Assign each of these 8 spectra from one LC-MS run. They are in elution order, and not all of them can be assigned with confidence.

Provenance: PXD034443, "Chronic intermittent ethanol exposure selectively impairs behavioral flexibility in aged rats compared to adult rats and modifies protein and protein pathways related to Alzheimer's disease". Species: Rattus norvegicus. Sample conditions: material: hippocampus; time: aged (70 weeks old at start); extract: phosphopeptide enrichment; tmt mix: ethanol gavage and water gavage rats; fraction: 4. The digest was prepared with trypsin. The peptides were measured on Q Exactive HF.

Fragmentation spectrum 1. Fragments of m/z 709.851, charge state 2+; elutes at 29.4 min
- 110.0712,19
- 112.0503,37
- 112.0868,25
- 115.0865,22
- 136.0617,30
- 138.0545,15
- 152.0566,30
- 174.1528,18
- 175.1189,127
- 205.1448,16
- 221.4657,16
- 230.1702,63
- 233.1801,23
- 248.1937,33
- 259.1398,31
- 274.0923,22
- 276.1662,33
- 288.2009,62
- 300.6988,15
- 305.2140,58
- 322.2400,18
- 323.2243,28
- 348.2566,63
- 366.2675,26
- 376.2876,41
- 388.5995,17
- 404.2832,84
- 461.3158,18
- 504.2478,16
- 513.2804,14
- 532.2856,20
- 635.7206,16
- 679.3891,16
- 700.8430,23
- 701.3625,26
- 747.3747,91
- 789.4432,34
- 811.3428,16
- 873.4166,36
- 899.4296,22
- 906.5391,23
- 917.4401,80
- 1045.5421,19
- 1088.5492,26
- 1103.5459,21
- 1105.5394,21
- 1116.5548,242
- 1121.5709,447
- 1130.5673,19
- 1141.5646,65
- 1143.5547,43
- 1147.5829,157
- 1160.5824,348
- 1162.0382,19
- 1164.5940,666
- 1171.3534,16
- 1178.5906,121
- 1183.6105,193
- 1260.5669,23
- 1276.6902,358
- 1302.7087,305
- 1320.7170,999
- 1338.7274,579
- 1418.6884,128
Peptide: [TMTpro]-VTS[Phospho]SQQQTR (0.75); else [TMTpro]-VT[Phospho]SSQQQTR (0.10)
Taxon: Rattus norvegicus
Matched peaks under the best match: 112.0868 imm(R-NH3) | 175.1189 y_1 | 259.1398 y_2-NH3 | 276.1662 y_2 | 305.2140 tag ion | 376.2876 a_1 | 404.2832 b_1 | 532.2856 y_4 | 700.8430 prec-H2O++ | 747.3747 y_6 | 789.4432 b_5-H3PO4 | 917.4401 y_8-H3PO4 | 1418.6884 prec

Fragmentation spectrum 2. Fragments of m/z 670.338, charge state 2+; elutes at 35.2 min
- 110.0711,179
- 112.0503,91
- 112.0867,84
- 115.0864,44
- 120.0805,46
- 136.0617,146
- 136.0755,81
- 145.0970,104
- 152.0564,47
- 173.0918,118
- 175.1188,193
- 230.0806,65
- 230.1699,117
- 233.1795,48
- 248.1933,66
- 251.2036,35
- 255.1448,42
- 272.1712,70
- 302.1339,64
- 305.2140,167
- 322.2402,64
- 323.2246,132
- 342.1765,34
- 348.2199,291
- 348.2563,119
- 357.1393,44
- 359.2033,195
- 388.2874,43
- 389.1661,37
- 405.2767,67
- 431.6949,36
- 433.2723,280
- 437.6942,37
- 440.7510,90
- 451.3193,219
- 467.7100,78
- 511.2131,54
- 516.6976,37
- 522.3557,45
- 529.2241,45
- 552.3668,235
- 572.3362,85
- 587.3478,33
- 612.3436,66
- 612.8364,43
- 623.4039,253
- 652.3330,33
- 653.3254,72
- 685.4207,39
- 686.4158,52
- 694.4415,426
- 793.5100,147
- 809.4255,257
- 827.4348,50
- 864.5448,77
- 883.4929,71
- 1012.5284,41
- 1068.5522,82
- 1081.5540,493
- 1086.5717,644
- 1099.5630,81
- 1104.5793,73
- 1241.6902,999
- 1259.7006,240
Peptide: [TMTpro]-QPGVQS[Phospho]PSR (0.85); else none of these (0.15)
Theoretical neutral mass: 1338.6618 Da
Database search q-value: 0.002
Taxon: Rattus norvegicus
Matched peaks: 112.0867 imm(R-NH3) | 175.1188 y_1 | 305.2140 tag ion | 342.1765 y_3-NH3 | 359.2033 y_3 | 405.2767 a_1 | 433.2723 b_1 | 587.3478 b_3 | 686.4158 b_4 | 809.4255 y_8-H3PO4 | 883.4929 b_6-H3PO4

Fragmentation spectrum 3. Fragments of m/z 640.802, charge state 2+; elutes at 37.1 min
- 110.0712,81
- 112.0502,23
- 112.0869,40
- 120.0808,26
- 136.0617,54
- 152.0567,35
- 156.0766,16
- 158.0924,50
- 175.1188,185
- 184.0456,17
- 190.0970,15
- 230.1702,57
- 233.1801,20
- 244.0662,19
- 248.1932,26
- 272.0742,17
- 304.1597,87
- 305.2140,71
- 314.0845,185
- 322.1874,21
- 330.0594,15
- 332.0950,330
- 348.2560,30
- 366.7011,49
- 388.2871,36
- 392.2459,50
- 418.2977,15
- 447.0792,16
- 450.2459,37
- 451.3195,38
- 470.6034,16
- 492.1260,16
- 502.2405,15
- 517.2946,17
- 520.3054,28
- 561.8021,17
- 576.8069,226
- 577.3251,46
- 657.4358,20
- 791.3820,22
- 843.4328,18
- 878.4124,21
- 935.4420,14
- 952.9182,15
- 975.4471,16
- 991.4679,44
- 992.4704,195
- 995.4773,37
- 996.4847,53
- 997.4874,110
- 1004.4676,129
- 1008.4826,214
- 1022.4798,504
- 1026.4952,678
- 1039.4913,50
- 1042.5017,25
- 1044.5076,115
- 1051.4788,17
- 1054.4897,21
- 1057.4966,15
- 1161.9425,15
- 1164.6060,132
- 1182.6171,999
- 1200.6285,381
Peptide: [TMTpro]-SQGSS[Phospho]QFR (0.50); else [TMTpro]-SQGS[Phospho]SQFR (0.35)
Taxon: Rattus norvegicus
Matched peaks under the best match: 112.0869 imm(R-NH3) | 120.0808 imm(F) | 158.0924 y_1-NH3 | 175.1188 y_1 | 305.2140 tag ion | 322.1874 y_2 | 392.2459 b_1 | 450.2459 y_3 | 520.3054 b_2 | 577.3251 b_3 | 791.3820 y_7-H3PO4

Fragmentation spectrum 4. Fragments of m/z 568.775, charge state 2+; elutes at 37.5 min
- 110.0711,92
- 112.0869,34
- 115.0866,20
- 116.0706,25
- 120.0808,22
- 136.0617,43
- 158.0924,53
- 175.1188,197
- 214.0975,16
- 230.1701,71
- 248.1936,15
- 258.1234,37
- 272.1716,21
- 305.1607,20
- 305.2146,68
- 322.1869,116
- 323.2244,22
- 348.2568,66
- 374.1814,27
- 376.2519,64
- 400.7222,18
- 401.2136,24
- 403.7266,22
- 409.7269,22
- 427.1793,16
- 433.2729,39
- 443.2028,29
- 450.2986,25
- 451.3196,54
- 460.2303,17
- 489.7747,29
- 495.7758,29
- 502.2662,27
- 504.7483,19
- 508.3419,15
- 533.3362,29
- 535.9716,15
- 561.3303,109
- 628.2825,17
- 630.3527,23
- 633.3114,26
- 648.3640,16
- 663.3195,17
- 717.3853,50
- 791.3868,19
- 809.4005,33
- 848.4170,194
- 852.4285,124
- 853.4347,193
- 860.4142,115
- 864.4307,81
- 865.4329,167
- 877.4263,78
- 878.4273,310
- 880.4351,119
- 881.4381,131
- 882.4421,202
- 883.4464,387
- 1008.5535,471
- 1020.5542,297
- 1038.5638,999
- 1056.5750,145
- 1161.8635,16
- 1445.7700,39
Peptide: [TMTpro]-AGQSS[Phospho]FR (0.80); else [TMTpro]-AGQS[Phospho]SFR (0.05)
Matched peaks under the best match: 112.0869 imm(R-NH3) | 120.0808 imm(F) | 158.0924 y_1-NH3 | 175.1188 y_1 | 305.1607 y_2-NH3 | 305.2146 tag ion | 322.1869 y_2 | 348.2568 a_1 | 376.2519 b_1 | 433.2729 b_2 | 533.3362 a_3 | 561.3303 b_3 | 630.3527 b_4-H2O | 648.3640 b_4 | 663.3195 y_6-H3PO4 | 717.3853 b_5-H3PO4

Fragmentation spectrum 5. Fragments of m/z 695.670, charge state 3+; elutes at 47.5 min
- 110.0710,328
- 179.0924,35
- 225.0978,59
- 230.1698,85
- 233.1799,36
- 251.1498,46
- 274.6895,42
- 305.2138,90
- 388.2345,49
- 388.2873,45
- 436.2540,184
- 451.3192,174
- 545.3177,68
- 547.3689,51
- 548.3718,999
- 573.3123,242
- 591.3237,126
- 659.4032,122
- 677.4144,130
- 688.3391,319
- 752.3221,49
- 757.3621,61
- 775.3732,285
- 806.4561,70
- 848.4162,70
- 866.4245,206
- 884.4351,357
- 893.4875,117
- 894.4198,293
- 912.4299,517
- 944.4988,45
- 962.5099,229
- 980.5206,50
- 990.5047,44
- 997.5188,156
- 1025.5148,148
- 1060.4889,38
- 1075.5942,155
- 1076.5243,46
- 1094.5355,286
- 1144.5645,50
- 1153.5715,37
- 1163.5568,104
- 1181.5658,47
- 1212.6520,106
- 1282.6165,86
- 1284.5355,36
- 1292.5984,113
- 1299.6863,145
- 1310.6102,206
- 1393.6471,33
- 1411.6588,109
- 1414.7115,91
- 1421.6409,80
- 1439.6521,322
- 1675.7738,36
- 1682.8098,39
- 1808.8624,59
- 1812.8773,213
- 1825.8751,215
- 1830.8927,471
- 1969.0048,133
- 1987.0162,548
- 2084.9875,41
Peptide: [TMTpro]-MHDSHLS[Phospho]SEEPK[TMTpro] (0.95)
Theoretical neutral mass: 2083.9895 Da
Matched peaks: 110.0710 imm(H) | 225.0978 internal SH | 251.1498 internal HL | 274.6895 y_2++ | 305.2138 tag ion | 436.2540 b_1 | 451.3192 y_1 | 545.3177 a_2 | 548.3718 y_2 | 573.3123 b_2 | 659.4032 y_3-H2O | 677.4144 y_3 | 688.3391 b_3 | 757.3621 b_4-H2O | 775.3732 b_4 | 806.4561 y_4 | 884.4351 a_5 | 893.4875 y_5 | 894.4198 b_5-H2O | 912.4299 b_5 | 962.5099 y_6-H3PO4 | 997.5188 a_6 | 1025.5148 b_6 | 1060.4889 y_6 | 1075.5942 y_7-H3PO4 | 1094.5355 b_7-H3PO4 | 1181.5658 b_8-H3PO4 | 1212.6520 y_8-H3PO4 | 1299.6863 y_9-H3PO4 | 1414.7115 y_10-H3PO4 | 1439.6521 b_10-H3PO4 | 2084.9875 prec

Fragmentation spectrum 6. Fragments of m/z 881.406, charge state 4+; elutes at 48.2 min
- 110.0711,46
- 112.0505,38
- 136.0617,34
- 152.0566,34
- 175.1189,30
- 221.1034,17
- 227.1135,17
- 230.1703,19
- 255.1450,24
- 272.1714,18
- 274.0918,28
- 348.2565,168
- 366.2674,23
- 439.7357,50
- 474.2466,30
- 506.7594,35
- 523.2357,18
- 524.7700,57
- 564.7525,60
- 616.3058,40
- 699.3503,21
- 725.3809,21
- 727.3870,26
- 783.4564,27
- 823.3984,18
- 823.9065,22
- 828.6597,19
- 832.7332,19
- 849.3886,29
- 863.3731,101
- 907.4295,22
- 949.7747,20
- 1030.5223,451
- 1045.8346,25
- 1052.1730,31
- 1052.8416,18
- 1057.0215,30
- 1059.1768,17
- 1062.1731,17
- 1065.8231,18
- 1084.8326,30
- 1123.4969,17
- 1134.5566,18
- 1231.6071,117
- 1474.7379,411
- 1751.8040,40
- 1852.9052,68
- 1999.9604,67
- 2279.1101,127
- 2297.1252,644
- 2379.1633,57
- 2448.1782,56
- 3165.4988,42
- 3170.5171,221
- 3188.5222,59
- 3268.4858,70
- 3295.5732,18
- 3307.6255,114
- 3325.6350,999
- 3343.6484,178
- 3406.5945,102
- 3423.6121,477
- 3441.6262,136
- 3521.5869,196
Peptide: [TMTpro]-GSESGRS[Phospho]T[Phospho]PSLSVHSDSRPPSSTYQQAPR (0.60); else [TMTpro]-GS[Phospho]ESGRST[Phospho]PSLSVHSDSRPPSSTYQQAPR (0.15); else [TMTpro]-GSES[Phospho]GRST[Phospho]PSLSVHSDSRPPSSTYQQAPR (0.05); else [TMTpro]-GSESGRS[Phospho]TPS[Phospho]LSVHSDSRPPSSTYQQAPR (0.05); else none of these (0.15)
Taxon: Rattus norvegicus
Matched peaks under the best match: 110.0711 imm(H) | 175.1189 y_1 | 255.1450 y_2-NH3 | 272.1714 y_2 | 439.7357 b_6++ | 474.2466 b_7-H3PO4++ | 523.2357 b_7++ | 564.7525 b_8-H3PO4++ | 616.3058 y_11++ | 907.4295 y_16++ | 1057.0215 y_19++ | 1134.5566 y_10 | 1231.6071 y_11 | 1474.7379 y_13 | 1999.9604 y_18 | 2279.1101 y_21-H2O | 2297.1252 y_21

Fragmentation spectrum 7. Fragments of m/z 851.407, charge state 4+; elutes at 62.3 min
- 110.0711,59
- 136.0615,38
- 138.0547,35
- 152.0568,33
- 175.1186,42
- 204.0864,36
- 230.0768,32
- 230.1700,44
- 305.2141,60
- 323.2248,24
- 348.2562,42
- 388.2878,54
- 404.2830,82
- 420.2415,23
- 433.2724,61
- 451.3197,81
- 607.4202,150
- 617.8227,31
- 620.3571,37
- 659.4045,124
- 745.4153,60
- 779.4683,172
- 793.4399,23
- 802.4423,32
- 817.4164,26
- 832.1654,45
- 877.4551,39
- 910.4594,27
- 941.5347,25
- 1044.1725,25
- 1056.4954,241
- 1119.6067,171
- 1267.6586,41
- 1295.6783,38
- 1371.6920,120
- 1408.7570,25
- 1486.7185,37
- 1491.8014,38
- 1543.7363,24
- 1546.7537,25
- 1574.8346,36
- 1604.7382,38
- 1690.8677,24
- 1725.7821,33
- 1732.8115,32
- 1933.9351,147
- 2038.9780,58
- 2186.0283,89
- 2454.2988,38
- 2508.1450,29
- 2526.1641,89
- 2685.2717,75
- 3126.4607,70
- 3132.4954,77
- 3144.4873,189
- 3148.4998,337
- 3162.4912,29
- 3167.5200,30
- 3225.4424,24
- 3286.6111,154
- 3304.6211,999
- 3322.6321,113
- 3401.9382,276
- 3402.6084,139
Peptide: [TMTpro]-SLDGAEFSRPASVS[Phospho]ENHDAGPDGDK[TMTpro]R (0.45); else [TMTpro]-SLDGAEFSRPAS[Phospho]VSENHDAGPDGDK[TMTpro]R (0.40); else none of these (0.15)
Taxon: Rattus norvegicus
Matched peaks under the best match: 110.0711 imm(H) | 175.1186 y_1 | 305.2141 tag ion | 607.4202 y_2 | 617.8227 y_9++ | 620.3571 b_3 | 779.4683 y_4 | 877.4551 b_6 | 910.4594 b_15-H3PO4++ | 1119.6067 y_8 | 1267.6586 b_9 | 1371.6920 y_10 | 1690.8677 b_14-H3PO4 | 2186.0283 b_18-H3PO4 | 2508.1450 y_20-H2O | 2526.1641 y_20 | 2685.2717 y_23-H3PO4 | 3402.6084 prec

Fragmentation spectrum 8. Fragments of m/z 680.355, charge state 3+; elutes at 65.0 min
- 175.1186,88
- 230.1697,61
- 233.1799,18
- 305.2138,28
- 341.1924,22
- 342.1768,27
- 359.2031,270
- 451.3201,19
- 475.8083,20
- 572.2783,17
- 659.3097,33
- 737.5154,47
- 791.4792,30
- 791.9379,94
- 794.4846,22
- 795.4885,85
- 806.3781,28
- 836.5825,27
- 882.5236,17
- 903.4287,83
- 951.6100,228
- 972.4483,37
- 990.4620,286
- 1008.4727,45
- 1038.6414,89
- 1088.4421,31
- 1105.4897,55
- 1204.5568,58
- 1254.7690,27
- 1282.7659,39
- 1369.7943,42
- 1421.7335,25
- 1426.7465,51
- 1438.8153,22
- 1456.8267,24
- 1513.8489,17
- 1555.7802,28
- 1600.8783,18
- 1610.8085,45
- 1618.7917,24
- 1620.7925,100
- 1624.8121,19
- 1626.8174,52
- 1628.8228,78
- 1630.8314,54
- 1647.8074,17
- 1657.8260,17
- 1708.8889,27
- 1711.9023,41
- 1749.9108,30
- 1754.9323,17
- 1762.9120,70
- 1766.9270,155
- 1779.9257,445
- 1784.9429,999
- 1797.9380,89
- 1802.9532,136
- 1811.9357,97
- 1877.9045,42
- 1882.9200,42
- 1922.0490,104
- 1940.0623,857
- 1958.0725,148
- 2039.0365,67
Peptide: [TMTpro]-K[TMTpro]VDSPFSSGS[Phospho]PSR (0.98)
Theoretical neutral mass: 2038.0382 Da
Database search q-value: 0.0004
Taxon: Rattus norvegicus
Matched peaks: 175.1186 y_1 | 305.2138 tag ion | 341.1924 y_3-H2O | 342.1768 y_3-NH3 | 359.2031 y_3 | 572.2783 y_6-H3PO4 | 659.3097 y_7-H3PO4 | 737.5154 b_1 | 791.9379 b_10-H3PO4++ | 806.3781 y_8-H3PO4 | 836.5825 b_2 | 903.4287 y_9-H3PO4 | 951.6100 b_3 | 990.4620 y_10-H3PO4 | 1038.6414 b_4 | 1088.4421 y_10 | 1105.4897 y_11-H3PO4 | 1204.5568 y_12-H3PO4 | 1254.7690 a_6 | 1282.7659 b_6 | 1369.7943 b_7 | 1438.8153 b_8-H2O | 1456.8267 b_8 | 1513.8489 b_9 | 2039.0365 prec